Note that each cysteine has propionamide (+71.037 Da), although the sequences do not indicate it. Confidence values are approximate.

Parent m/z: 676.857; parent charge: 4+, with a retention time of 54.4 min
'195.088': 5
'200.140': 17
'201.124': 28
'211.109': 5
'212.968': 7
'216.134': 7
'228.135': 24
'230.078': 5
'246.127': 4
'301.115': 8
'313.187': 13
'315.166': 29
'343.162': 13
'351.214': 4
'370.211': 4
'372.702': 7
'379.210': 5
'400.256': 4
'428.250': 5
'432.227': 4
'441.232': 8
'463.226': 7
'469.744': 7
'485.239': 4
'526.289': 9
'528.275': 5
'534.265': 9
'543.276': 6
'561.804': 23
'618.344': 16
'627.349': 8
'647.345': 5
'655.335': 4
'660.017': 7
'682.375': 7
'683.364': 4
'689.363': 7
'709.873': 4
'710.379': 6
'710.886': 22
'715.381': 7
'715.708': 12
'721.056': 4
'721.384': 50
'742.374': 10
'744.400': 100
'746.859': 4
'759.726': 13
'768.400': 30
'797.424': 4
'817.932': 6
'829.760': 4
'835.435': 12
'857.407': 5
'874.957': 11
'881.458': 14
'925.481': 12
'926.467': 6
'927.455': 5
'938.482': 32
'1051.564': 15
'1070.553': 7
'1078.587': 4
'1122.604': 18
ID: SLNLDPSKTNVN(+0.98)GGAIALGHPLAGSGSR, probability 99%
Modified residues: deamidation on N12
Calculated mass: 2703.3940 Da
Explained intensity: 85%
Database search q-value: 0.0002
Protein match: 3-ketoacyl-CoA thiolase, mitochondrial (ACAA2, Q3T0R7)
Protein positions: 333-360
Protein's organism: Bos taurus
Order not fixed by the main ion series: S1-L2, P6-S7, G14-A15, G24-R28
Peak assignments: 195.088 = internal GH, 200.140 = internal LN-CO, 201.124 = b_2, 216.134 = internal SK, 228.135 = internal LN, 230.078 = internal N(+0.98)GG, 301.115 = internal N(+0.98)GGA, 313.187 = internal PSK, 315.166 = b_3, 343.162 = internal NLD, 372.702 = y_8^2, 379.210 = internal ALGH, 400.256 = a_4, 428.250 = b_4, 432.227 = y_9-H2O^2, 441.232 = y_9^2, 463.226 = y_5, 469.744 = y_10^2, 526.289 = y_11^2, 528.275 = internal PSKTN, 534.265 = y_6, 543.276 = b_5, 561.804 = y_12^2, 618.344 = y_13^2, 627.349 = internal PSKTNV, 647.345 = y_7, 660.017 = y_21^3, 682.375 = y_15^2, 710.886 = y_16^2, 721.384 = y_23^3, 744.400 = y_8, 759.726 = y_24^3, 768.400 = y_17^2, 797.424 = y_25^3, 817.932 = y_18^2, 835.435 = y_26^3, 874.957 = y_19^2, 881.458 = y_9, 925.481 = y_20^2, 938.482 = y_10, 1051.564 = y_11, 1070.553 = b_10, 1122.604 = y_12

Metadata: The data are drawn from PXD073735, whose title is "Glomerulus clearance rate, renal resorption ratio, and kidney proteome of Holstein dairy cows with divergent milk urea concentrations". Taxon: Bos taurus. Sample conditions: strain: German Holstein; material: kidney cortex and medulla; medium: total mixed ration, 15% crude protein. Digestion: trypsin. Instrument = Q Exactive HF.